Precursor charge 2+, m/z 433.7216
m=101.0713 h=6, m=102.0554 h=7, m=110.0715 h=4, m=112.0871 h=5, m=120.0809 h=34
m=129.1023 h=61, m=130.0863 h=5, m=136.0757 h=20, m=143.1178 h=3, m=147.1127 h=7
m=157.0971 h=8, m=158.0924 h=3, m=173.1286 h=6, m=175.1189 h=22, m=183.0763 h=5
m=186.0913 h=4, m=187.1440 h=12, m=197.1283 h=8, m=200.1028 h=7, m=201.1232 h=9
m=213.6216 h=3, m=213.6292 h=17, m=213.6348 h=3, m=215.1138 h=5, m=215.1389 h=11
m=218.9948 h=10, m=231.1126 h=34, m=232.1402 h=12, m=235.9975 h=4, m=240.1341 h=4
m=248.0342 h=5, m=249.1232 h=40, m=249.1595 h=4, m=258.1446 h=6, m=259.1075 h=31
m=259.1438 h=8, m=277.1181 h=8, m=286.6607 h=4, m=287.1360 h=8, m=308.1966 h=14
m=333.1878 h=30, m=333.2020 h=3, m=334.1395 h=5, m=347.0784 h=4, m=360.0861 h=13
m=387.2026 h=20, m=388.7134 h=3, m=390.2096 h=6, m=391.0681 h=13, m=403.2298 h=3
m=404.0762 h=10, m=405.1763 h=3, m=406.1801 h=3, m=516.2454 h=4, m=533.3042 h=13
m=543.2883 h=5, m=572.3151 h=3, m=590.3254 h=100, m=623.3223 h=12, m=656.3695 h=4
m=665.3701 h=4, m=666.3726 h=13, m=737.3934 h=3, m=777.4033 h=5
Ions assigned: 175.1189 (y1 +R), 232.1402 (y2 +G), 333.1878 (y3 +T), 533.3042 (y5 +VT), 590.3254 (y6 +G), 737.3934 (y7 +F), 277.1181 (b2 +EF), 334.1395 (b3 +G), 158.0924 (y1-NH3), 215.1138 (y2-NH3), 572.3151 (y6-H2O), 286.6607 (y6-H2O++), 259.1075 (b2-H2O), 516.2454 (b5-H2O), 102.0554 (a1), 249.1232 (a2), 129.1023 (internal-GV-CO), 157.0971 (internal-GV), 173.1286 (internal-VT-CO), 201.1232 (internal-VT), 240.1341 (internal-GVT-H2O), 258.1446 (internal-GVT), 112.0871 (imm R-NH3), 120.0809 (imm F)
ID: EFGVTTGR
Probability correct: 0.99
Modified residues: none | Precursor mass error: -0.8 ppm | Bonds covered: 6 of 7 | Protein: Adenylosuccinate synthetase isozyme 2 (ADSS2, P30520) | Protein positions: 327-334 | Taxon: Homo sapiens | Precursor neutral mass: 865.429 Da | Residues the ladder does not order: V4-T5

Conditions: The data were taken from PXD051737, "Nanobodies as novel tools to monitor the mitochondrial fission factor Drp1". Organism(s): Homo sapiens. Sample conditions: strain: U2OS; material: cell lysate pull-down (bound fraction); extract: nanotrap immunoprecipitation. Proteins were proteolysed with trypsin. The mass spectrometer was Q Exactive HF. Where isotope peaks gave a fragment's charge, it was converted to its singly charged m/z.